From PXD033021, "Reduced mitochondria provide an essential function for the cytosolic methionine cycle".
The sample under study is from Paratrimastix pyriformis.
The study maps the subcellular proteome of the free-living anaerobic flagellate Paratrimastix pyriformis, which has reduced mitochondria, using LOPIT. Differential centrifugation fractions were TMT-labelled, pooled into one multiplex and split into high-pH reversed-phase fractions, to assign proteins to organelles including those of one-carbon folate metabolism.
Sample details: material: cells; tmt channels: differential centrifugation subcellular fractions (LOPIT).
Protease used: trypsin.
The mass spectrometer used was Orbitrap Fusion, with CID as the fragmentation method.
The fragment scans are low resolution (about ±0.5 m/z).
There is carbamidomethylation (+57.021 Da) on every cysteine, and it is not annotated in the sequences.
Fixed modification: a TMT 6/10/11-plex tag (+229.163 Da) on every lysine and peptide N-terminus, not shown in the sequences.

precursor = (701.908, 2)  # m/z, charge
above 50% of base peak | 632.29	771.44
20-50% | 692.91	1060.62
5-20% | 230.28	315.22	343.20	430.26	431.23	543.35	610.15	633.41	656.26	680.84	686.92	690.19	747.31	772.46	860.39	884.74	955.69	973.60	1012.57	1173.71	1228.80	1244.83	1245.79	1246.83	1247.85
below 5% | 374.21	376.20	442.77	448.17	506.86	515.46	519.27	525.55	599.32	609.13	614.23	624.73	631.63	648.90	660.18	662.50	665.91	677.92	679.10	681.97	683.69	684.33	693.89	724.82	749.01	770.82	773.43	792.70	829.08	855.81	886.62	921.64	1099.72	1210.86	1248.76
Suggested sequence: LSLIDLAGSER [firm, 99%]
Monoisotopic mass: 1401.8030 Da
Precursor neutral mass: 1401.801 Da
Assigned peaks:
315.22 a1
343.20 b1
430.26 b2
448.17 y4
515.46 a3
519.27 y5
543.35 b3
614.23 y6-H2O
632.29 y6
633.41 y6 M+1
656.26 b4
692.91 precursor-H2O++
747.31 y7
771.44 b5
772.46 b5 M+1
860.39 y8
884.74 b6
955.69 b7
973.60 y9
1012.57 b8
1060.62 y10
1099.72 b9
1228.80 b10